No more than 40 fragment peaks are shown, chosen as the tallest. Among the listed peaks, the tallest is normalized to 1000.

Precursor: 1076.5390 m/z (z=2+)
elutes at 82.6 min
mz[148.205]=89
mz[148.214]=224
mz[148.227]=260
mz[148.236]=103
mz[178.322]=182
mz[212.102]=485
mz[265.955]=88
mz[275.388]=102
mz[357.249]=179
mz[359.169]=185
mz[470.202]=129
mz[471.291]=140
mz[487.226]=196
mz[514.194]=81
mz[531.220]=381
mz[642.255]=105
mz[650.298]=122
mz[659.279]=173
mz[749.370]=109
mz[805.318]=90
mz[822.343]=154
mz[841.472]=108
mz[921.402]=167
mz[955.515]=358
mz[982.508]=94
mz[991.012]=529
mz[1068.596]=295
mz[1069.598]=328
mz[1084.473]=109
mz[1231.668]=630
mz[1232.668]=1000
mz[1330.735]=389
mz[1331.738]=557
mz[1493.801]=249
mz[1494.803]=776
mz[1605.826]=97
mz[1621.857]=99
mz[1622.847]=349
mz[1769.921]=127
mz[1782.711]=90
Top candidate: GDPNFQYVYINLQENPLK
Match confidence: very strong, 99%
Modifications: none
Elemental formula: C99H146N24O30
Calculated monoisotopic mass: 2151.0637 Da
Precursor error: -0.1 ppm
Intensity explained: 50%
Measured neutral mass: 2151.063 Da
Order not shown by the fragments: G1-F5, L12-E14, P16-K18
Peak annotations: 357.249 [y3]; 359.169 [PNF internal]; 471.291 [y4]; 487.226 [PNFQ internal]; 514.194 [b5-17]; 531.220 [b5]; 642.255 [b6-17]; 659.279 [b6]; 805.318 [b7-17]; 822.343 [b7]; 841.472 [y7]; 921.402 [b8]; 955.515 [y8]; 1068.596 [y9]; 1069.598 [y9 M+1]; 1084.473 [b9]; 1231.668 [y10]; 1330.735 [y11]; 1331.738 [y11 M+1]; 1493.801 [y12]; 1621.857 [y13]

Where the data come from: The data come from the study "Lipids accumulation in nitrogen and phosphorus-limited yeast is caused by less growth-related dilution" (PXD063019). The study covers Yarrowia lipolytica and Rhodotorula toruloides. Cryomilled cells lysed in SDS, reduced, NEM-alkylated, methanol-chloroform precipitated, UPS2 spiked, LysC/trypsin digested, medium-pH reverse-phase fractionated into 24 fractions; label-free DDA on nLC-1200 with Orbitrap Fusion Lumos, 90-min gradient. Sample details: strain: IFO0880; material: cells; method: label-free data-dependent acquisition, Orbitrap Fusion Lumos. Enzymatic digestion was performed using trypsin. MS2 fragmentation method: HCD.